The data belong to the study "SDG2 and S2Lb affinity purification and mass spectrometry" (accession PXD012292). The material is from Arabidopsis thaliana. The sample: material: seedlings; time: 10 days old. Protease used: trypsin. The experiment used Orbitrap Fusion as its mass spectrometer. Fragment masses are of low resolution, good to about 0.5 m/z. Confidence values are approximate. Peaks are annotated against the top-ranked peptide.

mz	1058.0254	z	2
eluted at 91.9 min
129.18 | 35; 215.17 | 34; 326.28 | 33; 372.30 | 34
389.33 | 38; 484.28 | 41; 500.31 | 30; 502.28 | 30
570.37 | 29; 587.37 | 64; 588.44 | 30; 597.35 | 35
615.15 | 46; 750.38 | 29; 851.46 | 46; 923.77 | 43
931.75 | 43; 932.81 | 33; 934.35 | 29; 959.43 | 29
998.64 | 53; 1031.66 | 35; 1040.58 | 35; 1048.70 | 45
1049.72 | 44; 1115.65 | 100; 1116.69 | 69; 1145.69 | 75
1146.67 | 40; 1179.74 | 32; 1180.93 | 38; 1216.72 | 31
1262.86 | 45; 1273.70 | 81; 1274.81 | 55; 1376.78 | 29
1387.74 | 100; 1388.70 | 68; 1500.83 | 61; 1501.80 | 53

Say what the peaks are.
372.30 → y4
500.31 → y6 +GA
587.37 → y7 +S
750.38 → y8 +Y
851.46 → y9 +T
998.64 → y10 +F
1145.69 → y11 +F
1216.72 → y12 +A
1273.70 → y13 +G
1387.74 → y14 +N
1500.83 → y15 +L
389.33 → b4
502.28 → b5 +L
129.18 → y1-H2O
570.37 → y7-NH3
484.28 → b5-H2O
597.35 → b6-H2O
588.44 → y7 M+1
1146.67 → y11 M+1
1274.81 → y13 M+1
1388.70 → y14 M+1
1501.80 → y15 M+1

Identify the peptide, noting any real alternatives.
SEGDLLLNGAFFTYSGAGPAK (99%)